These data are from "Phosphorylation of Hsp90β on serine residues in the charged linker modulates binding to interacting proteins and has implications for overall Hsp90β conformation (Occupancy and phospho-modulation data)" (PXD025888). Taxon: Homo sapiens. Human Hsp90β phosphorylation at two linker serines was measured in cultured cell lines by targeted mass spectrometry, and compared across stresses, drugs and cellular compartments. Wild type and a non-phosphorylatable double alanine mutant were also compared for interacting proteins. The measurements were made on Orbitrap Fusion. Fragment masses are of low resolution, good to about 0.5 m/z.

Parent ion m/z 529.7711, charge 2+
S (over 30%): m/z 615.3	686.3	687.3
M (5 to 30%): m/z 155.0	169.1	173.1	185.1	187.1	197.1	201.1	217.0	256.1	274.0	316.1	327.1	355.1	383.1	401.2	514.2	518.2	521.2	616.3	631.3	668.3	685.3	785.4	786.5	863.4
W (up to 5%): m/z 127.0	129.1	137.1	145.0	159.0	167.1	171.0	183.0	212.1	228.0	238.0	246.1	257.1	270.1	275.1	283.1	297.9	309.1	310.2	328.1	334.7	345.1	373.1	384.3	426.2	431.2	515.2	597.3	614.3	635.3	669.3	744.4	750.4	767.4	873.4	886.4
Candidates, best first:
  GDTVATLSER[Label:13C(6)15N(4)] [high, 99%]
Elemental formula: C36[13C]6H73N9[15N]4O18
Explained intensity: 65%
Protein: Trifunctional purine biosynthetic protein adenosine-3 (GART, P22102)
Position in protein: 966-975
Residues whose order the peaks leave open: G1-D2, S8-E9
Annotated peaks: 185.1 (y1) | 401.2 (y3) | 514.2 (y4) | 615.3 (y5) | 686.3 (y6) | 785.4 (y7) | 886.4 (y8) | 173.1 (b2) | 274.0 (b3) | 373.1 (b4) | 167.1 (y1-H2O) | 383.1 (y3-H2O) | 597.3 (y5-H2O) | 668.3 (y6-H2O) | 767.4 (y7-H2O) | 155.0 (b2-H2O) | 256.1 (b3-H2O) | 355.1 (b4-H2O) | 426.2 (b5-H2O) | 145.0 (a2) | 246.1 (a3) | 345.1 (a4) | 515.2 (y4 13C) | 616.3 (y5 13C) | 687.3 (y6 13C) | 786.5 (y7 13C)